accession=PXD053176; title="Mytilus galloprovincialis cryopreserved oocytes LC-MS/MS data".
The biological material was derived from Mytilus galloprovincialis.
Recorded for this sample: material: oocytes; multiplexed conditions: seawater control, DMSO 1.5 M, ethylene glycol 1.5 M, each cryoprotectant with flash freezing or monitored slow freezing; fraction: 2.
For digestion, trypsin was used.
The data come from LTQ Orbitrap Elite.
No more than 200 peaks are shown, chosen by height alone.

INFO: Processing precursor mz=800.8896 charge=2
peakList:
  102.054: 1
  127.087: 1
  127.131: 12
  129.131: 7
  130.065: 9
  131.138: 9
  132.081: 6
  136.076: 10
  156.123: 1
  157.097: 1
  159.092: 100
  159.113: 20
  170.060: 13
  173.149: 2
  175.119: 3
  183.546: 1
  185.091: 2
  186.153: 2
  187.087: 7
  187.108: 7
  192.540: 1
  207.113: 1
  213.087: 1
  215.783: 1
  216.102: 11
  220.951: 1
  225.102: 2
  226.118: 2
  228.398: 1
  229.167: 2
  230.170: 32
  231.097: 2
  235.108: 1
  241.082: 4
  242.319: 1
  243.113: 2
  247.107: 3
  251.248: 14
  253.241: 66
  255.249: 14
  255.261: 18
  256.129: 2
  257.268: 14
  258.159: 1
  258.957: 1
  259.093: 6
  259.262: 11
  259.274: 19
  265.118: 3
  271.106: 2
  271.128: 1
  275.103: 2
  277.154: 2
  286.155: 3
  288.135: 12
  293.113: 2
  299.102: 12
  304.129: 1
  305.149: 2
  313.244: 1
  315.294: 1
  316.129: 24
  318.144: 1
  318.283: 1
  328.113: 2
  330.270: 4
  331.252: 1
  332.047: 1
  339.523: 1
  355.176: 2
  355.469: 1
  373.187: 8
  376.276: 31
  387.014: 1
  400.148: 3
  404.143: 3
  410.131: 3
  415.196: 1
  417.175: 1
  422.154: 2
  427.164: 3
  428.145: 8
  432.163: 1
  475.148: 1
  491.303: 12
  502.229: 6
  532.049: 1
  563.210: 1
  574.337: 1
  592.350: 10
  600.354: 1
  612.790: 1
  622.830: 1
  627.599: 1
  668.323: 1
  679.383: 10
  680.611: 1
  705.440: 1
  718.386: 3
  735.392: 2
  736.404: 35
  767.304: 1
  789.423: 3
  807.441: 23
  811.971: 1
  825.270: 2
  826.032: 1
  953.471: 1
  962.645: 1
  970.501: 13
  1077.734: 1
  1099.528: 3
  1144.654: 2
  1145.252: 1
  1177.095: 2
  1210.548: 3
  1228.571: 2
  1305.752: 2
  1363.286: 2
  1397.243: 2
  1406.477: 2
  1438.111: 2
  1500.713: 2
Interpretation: SVWEEYAGSTDK[TMT6plex] (confident, 99%)
Mass error: +1.7 ppm | Matched intensity: 56% | Bonds covered: 10 of 11 | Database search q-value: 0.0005 | Protein: Vitellogenin (MGAL_10B083961, A0A8B6F3S5) | Protein positions: 395-406 | Precursor neutral mass: 1599.765 Da | Order not fixed by the main ion series: S1-V2
Identified fragments:
376.276 y1
491.303 y2
592.350 y3
679.383 y4
736.404 y5
807.441 y6
970.501 y7
187.108 b2
373.187 b3
502.229 b4
574.337 y3-H2O
718.386 y5-H2O
789.423 y6-H2O
953.471 y7-NH3
355.176 b3-H2O
159.113 a2
207.113 internal YA-CO
231.097 internal EE-CO
235.108 internal YA
241.082 internal EE-H2O
258.159 internal VW-CO
259.093 internal EE
265.118 internal EY-CO
275.103 internal EY-H2O
286.155 internal VW
288.135 internal WE-CO
293.113 internal EY
316.129 internal WE
404.143 internal EEY-H2O
415.196 internal VWE
422.154 internal EEY
102.054 Imm-E
136.076 Imm-Y
159.092 Imm-W
230.170 cleaved tag
127.131 reporter ion
129.131 reporter ion
131.138 reporter ion